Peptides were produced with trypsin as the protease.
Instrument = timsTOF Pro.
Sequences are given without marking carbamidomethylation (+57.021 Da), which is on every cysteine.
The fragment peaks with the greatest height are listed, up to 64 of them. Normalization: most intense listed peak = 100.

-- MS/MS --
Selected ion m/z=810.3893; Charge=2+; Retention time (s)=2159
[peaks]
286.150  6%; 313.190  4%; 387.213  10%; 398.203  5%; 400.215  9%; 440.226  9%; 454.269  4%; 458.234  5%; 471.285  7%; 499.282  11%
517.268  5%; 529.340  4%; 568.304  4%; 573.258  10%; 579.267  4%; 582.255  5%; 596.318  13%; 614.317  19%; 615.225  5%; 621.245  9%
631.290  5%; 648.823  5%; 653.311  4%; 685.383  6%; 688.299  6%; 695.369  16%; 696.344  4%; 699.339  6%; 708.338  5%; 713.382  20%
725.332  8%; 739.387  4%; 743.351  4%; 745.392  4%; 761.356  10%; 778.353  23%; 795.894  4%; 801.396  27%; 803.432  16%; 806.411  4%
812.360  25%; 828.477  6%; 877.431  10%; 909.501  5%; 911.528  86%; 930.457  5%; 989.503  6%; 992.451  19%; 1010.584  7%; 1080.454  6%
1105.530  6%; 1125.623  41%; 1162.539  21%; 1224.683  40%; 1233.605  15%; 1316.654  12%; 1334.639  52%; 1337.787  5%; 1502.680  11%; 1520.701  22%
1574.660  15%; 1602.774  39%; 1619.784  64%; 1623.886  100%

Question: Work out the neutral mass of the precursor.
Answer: 1618.764 Da, where the mass equals 2 times (m/z − 1.00728).

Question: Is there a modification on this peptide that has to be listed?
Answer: No, nothing to report.

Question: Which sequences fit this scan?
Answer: VWTAGLDVFEEEPK
Conf.: confident, 99%

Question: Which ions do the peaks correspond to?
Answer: 631.290 y5; 778.353 y6; 877.431 y7; 992.451 y8; 1105.530 y9; 1162.539 y10; 1233.605 y11; 1334.639 y12; 1520.701 y13; 286.150 b2; 458.234 b4; 989.503 b9; 573.258 y10-NH3^2+; 1316.654 y12-H2O; 1502.680 y13-H2O; 440.226 b4-H2O; 801.396 prec-H2O^2+; 1619.784 prec

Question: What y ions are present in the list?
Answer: y5, y6, y7, y8, y9, y10, y11, y12 and y13.

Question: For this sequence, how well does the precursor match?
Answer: m/z (calc) = 810.4012; error = -14.7 ppm.